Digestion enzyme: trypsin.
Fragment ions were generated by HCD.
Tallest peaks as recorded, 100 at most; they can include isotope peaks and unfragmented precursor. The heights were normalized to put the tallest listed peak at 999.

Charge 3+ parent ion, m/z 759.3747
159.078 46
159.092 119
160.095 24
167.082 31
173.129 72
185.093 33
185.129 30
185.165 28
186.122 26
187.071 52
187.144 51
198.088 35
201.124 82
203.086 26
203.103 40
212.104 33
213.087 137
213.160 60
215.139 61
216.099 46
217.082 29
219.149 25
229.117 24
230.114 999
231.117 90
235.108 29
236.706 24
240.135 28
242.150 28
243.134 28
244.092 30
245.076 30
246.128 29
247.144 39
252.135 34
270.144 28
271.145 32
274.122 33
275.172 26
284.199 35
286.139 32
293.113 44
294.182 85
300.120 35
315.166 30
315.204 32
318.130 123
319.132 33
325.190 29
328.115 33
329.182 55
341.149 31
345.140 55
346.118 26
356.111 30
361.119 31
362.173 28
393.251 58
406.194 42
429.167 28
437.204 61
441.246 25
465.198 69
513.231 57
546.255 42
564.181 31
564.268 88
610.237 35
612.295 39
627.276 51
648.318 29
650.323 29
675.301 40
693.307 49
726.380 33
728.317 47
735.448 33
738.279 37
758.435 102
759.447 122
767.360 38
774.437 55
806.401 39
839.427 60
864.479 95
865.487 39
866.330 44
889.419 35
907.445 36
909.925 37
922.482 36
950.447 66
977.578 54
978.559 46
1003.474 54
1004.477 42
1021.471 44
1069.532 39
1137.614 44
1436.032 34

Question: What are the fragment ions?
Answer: 230.114 -> y2, 329.182 -> y3, 203.103 -> b2, 318.130 -> b3, 465.198 -> b4, 564.268 -> b5, 693.307 -> b6, 806.401 -> b7, 907.445 -> b8, 212.104 -> y2-H2O, 213.087 -> y2-NH3, 726.380 -> y7-NH3, 1069.532 -> y10-H2O, 185.093 -> b2-H2O, 300.120 -> b3-H2O, 546.255 -> b5-H2O, 675.301 -> b6-H2O, 1003.474 -> b9-H2O, 437.204 -> a4, 252.135 -> PAT-H2O internal, 270.144 -> PAT internal, 284.199 -> VIA internal, 345.140 -> TNE internal, 362.173 -> DFV internal, 513.231 -> PATNE internal, 612.295 -> PATNEV internal, 231.117 -> y2 isotope, 319.132 -> b3 isotope, 1004.477 -> b9-H2O isotope

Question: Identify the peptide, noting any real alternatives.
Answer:
- TTDFVELTNPATNEVIAMVPN, 0.99